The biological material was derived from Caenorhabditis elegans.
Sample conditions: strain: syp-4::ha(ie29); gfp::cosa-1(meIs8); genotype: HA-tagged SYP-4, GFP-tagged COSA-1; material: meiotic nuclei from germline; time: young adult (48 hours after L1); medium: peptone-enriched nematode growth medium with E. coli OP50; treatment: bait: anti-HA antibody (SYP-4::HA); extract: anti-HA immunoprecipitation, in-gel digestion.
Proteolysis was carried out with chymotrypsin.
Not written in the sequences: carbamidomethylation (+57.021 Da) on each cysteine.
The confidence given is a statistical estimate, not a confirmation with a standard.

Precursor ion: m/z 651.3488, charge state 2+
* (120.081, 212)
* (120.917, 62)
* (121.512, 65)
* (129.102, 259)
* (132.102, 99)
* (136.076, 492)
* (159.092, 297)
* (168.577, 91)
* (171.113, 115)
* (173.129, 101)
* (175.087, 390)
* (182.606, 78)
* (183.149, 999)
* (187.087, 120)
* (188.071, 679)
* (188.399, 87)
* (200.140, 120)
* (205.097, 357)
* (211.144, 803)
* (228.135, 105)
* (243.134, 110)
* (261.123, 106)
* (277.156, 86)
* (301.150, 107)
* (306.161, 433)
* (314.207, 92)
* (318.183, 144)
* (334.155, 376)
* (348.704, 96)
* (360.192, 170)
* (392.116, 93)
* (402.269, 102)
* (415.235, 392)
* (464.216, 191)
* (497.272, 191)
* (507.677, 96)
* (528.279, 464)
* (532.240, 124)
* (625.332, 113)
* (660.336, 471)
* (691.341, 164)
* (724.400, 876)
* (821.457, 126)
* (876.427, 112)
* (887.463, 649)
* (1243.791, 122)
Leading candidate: NIKGDPVYPIW
Probability: 0.99
PTMs: none | Molecular formula: C63H92N14O16 | Theoretical neutral mass: 1300.6816 Da | Share of listed intensity explained: 38% | Bonds covered: 7 of 10 | Protein: 39S ribosomal protein L1, mitochondrial (mrpl-1, Q7KPW7) | Location: 265-275 | Measured neutral mass: 1300.683 Da
What each peak is:
- y1, 205.097
- y2, 318.183
- y3, 415.235
- b2, 228.135
- b5, 528.279
- b6, 625.332
- b7, 724.400
- b8, 887.463
- y1-H2O, 187.087
- a2, 200.140
- KGD internal, 301.150
- PVY internal, 360.192
- Imm-Y, 136.076
- Imm-W, 159.092